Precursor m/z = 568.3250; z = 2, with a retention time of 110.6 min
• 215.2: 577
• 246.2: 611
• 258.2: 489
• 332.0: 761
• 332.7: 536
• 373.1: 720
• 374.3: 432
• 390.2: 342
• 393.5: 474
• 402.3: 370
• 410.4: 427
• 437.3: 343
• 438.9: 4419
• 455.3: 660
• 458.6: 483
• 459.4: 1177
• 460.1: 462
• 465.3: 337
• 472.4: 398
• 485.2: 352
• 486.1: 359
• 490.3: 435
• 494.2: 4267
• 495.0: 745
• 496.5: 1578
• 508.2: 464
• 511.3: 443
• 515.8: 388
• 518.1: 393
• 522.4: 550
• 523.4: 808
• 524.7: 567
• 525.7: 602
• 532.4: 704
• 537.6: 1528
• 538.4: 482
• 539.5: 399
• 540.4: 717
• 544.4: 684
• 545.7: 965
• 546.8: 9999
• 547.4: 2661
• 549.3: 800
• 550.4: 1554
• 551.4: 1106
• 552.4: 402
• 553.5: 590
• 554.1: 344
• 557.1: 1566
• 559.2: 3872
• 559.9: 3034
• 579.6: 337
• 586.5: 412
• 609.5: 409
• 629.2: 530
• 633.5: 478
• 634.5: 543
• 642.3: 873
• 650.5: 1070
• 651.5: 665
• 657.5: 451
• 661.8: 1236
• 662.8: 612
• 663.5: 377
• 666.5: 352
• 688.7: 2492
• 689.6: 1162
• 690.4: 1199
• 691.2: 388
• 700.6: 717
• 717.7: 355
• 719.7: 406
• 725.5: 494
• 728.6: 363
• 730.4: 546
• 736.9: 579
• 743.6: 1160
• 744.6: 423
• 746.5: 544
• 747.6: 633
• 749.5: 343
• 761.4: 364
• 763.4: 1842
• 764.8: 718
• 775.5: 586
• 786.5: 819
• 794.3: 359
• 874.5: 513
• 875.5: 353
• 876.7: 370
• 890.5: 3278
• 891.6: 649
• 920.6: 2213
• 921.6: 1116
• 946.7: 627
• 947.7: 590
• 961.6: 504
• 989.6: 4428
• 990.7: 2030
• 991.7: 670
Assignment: [Carbamyl]-TDLLRTFVK
Conf.: 0.85
Also possible: other, probability 0.15
Modified residues: carbamylation on the N-terminus
Formula: C51H86N14O15
Intensity explained: 33%
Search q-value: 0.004
Protein match: Acetoin utilization protein AcuB (acuB, P39066)
Residues: 121-129
Taxon: Bacillus subtilis
Residues the ladder does not order: none
Annotated peaks: b8 at 989.6, y7^2+ at 438.9, y4 at 494.2, precursor-H2O^2+ at 559.2, b7 at 890.5, b8 isotope at 990.7, y6 at 763.4, y8^2+ at 496.5, b6 at 743.6, y5 at 650.5, b5 at 642.3, y4 isotope at 495.0, b3 at 373.1, b7 isotope at 891.6, y2 at 246.2, b6-H2O at 725.5, b6 isotope at 744.6, y7 at 876.7

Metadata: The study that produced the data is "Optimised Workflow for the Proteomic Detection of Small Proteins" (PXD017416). Sample organism: Bacillus subtilis subsp. subtilis str. 168. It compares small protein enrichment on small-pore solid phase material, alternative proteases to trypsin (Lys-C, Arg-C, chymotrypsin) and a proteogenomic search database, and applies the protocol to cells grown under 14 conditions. Recorded for this sample: strain: 168 trp+; material: cells; extract: Lys-C digest; method: LTQ Orbitrap Elite, CID. Protein cleavage by trypsin. Fragment ions were generated by CID. Low-resolution MS/MS; allow 0.5 m/z on fragment masses.